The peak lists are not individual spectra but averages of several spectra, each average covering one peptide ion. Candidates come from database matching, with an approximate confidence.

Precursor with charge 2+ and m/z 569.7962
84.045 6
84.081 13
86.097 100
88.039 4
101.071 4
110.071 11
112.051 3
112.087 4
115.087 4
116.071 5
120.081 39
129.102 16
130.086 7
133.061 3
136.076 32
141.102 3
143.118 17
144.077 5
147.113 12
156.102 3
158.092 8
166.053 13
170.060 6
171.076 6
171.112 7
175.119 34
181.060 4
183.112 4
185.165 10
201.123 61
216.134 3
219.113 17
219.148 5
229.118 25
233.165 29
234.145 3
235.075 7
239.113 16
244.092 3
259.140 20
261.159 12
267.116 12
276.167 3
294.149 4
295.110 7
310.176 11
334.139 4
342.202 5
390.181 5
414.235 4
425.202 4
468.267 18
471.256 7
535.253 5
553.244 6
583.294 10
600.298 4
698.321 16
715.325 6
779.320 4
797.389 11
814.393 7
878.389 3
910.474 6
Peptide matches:
* DILVDDGHVR (99%)
PTMs: none | Molecular formula: C48H79N15O17 | Theoretical neutral mass: 1137.5778 Da | Share of listed intensity explained: 42% | Organism: Escherichia coli | Order not fixed by the main ion series: D1-I2, G7-V9
Peaks accounted for:
175.119	y1
468.267	y4
583.294	y5
698.321	y6
797.389	y7
910.474	y8
229.118	b2
342.202	b3
158.092	y1-NH3
88.039	a1
201.123	a2
86.097	imm L/I
110.071	imm H
112.087	imm R-NH3

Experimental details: Sample origin: Escherichia coli. Frag. method: HCD.